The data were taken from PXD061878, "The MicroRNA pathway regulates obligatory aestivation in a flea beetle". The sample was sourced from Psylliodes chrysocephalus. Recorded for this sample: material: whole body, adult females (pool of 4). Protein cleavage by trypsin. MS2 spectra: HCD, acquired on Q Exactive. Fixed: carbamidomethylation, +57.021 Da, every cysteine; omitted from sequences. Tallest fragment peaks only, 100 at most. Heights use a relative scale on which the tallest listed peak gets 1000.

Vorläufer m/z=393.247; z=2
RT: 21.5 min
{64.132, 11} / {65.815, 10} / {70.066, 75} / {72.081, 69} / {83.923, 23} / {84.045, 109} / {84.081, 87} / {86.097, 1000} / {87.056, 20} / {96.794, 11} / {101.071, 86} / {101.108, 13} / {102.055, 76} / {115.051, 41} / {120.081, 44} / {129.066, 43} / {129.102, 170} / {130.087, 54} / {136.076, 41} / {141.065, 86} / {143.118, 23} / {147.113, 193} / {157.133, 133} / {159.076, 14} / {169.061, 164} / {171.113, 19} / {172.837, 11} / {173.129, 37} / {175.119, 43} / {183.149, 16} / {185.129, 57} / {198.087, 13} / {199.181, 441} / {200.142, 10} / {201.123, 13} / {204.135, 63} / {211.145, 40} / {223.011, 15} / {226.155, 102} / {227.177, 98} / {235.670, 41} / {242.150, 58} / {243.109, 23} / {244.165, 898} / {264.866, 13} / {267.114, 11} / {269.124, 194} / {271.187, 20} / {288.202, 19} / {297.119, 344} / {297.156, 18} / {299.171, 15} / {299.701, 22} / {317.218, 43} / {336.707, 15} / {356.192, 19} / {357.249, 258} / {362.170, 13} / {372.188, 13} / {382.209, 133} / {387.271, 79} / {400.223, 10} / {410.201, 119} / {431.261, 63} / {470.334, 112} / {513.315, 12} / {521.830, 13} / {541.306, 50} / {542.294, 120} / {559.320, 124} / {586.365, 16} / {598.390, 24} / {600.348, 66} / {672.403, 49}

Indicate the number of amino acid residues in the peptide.
7 residues long.

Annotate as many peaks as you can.
ion	m/z
y1 +K	147.113
y2 +G	204.135
y3 +L	317.218
y4 +N	431.261
y5 +Q	559.320
y6 +L	672.403
y6^2+	336.707
b2 +LL	227.177
y1-H2O	129.102
y1-NH3	130.087
y5-NH3	542.294
a2	199.181
internal-LQN	356.192
immonium Q-NH3	84.045
immonium K-NH3	84.081
immonium L/I	86.097
immonium N	87.056
immonium Q	101.071
immonium K	101.108

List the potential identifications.
1) LLQNLGK - very strong, 99%

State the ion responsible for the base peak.
Assignment for m/z 86.097: immonium L/I, i.e. the immonium ion of leucine or isoleucine.

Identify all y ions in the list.
y1, y2, y3, y4, y5 and y6.